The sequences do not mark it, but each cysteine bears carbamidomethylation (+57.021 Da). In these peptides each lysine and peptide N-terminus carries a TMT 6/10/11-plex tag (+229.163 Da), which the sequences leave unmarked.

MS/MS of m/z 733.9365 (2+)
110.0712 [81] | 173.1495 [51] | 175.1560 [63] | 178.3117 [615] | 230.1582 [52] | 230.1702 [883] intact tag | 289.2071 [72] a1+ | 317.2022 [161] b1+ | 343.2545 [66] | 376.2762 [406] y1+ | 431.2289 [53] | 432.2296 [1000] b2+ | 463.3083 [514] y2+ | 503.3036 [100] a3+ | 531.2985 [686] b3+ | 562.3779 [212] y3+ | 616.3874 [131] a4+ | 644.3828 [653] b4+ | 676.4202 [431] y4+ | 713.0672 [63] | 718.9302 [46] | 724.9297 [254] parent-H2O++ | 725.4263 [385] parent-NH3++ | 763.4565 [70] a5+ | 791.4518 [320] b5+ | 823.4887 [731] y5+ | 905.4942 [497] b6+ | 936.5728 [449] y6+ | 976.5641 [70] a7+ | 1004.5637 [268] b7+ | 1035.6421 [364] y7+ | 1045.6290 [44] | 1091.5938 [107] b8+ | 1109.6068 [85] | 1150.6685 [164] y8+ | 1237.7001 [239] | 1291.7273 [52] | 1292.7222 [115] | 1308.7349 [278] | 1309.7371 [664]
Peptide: SDVIFNVSK - 99%
PTMs: only the fixed ones
Molecular formula: C61[13C]8H113N13[15N]2O19
Error: +2.6 ppm
Cleavages seen: 8 of 8
Order taken from the database: none

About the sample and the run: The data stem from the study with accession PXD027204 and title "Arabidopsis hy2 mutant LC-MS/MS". Sample organism: Arabidopsis thaliana. Sample details: strain: Col-4; material: seedlings; genotype: wild type; medium: half-strength Murashige and Skoog, 1% sucrose, agar; fraction: 5. The enzyme used for digestion was trypsin. Spectra were recorded on Orbitrap Fusion Lumos using HCD fragmentation.